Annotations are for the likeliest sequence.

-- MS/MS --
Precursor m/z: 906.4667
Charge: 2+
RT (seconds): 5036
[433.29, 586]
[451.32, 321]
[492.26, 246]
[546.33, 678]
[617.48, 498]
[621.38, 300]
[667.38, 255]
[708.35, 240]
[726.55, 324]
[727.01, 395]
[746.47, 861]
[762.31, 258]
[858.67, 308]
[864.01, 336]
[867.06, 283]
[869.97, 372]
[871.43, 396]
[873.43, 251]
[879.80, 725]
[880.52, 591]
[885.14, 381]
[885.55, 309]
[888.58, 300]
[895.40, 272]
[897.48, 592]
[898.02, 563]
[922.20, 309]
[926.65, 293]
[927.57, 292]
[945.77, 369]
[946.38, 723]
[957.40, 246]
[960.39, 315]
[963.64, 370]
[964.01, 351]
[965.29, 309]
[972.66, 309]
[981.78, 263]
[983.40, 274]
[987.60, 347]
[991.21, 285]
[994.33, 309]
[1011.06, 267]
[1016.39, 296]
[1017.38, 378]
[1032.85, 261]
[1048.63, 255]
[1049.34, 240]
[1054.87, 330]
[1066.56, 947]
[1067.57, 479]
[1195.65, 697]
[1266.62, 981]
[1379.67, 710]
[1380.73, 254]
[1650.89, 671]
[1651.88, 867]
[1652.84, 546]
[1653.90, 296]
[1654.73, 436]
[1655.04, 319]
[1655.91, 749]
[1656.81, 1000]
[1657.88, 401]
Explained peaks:
* 433.29 = b1
* 492.26 = y3
* 546.33 = b2
* 617.48 = b3
* 621.38 = y4
* 708.35 = y5
* 746.47 = b4
* 897.48 = precursor-H2O++
* 1066.56 = y9
* 1067.57 = y9 isotope
* 1195.65 = y10
* 1266.62 = y11
* 1379.67 = y12
* 1380.73 = y12 isotope
Putative peptide: [+304.2071]-QIAEGTSISEMWR
Match probability: 99%
PTMs: a TMTpro tag on the N-terminus
Calculated monoisotopic mass: 1810.9208 Da
Intensity explained: 29%
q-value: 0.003
Protein: Glutaminyl-peptide cyclotransferase (QPCT, G7N9U7)
Residues whose order the peaks leave open: G5-I8, M11-R13

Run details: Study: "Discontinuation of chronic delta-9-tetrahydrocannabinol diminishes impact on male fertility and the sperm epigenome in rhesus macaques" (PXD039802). organism=Macaca mulatta. Experimental condition: run type: fraction series; material: seminal fluid; mixed conditions: pre-THC, moderate THC, heavy THC and post-discontinuation samples plus pooled reference. Proteolytic enzyme: trypsin. Spectra were acquired on Orbitrap Fusion. Fragment tolerance: 0.5 m/z.